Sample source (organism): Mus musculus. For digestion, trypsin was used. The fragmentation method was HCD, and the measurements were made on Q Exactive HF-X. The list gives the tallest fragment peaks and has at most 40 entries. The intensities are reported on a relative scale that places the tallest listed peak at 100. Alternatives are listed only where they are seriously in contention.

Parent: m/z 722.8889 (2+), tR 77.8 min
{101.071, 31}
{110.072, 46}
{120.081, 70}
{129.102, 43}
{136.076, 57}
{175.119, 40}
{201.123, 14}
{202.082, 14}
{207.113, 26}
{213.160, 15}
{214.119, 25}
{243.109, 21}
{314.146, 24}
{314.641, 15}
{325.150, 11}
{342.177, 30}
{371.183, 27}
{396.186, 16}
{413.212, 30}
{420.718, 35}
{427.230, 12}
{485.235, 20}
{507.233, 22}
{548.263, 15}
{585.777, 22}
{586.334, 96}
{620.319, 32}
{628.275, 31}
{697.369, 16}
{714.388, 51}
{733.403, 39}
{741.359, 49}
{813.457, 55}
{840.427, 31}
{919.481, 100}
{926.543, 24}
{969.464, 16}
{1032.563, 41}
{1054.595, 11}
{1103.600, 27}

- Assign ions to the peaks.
  y_1 +R at 175.119, y_5 at 507.233, y_6 +L at 620.319, y_7 +L at 733.403, y_8 +W at 919.481, y_9 +I at 1032.563, y_10 +A at 1103.600, b_2 +VN at 214.119, b_3 +Q at 342.177, b_4 +A at 413.212, b_3-NH3 at 325.150, b_4-NH3 at 396.186, NQA internal at 314.146, NQAI internal at 427.230, Q immonium at 101.071

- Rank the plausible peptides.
  VNQAIWLLCTGAR
Match confidence: near certain
Not ruled out: none close

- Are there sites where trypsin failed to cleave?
  Count: 0.

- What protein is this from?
  Small ribosomal subunit protein uS7 (Rps5, P97461), residues 147 to 159.

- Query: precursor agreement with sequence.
  The calculated value is m/z 722.8901, and the resulting error is -1.7 ppm.

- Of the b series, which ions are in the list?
  b2, b3 and b4.